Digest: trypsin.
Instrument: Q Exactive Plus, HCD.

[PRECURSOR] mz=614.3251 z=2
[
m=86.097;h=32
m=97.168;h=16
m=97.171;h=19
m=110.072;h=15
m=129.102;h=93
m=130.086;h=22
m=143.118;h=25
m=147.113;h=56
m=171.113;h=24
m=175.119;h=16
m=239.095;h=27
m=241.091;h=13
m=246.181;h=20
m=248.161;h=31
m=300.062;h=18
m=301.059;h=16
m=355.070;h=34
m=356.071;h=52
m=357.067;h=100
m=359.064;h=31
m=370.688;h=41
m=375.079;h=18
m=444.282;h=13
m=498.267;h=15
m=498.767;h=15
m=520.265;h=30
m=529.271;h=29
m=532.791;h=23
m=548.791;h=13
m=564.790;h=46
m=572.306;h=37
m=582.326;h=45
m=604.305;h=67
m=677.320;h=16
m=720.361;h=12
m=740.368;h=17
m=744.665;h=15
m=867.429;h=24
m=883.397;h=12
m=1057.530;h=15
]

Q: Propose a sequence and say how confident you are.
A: VAEM(ox)EHVAVVK
Match confidence: 99%

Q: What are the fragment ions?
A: 129.102 = y1-H2O, 147.113 = y1, 564.790 = y10²⁺, 582.326 = p-CH4SO²⁺, 520.265 = y9-H2O²⁺, 529.271 = y9²⁺, 143.118 = a2, 171.113 = b2, 532.791 = y10-CH4SO²⁺, 130.086 = y1-NH3, 246.181 = y2, 1057.530 = y9, 110.072 = immonium H, 883.397 = b8

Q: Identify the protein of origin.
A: LD23158p (Dmel\CG2247, Q9VYW5), residues 398 to 408.

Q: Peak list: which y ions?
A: y1, y2, y9 and y10.

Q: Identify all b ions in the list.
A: b2 and b8.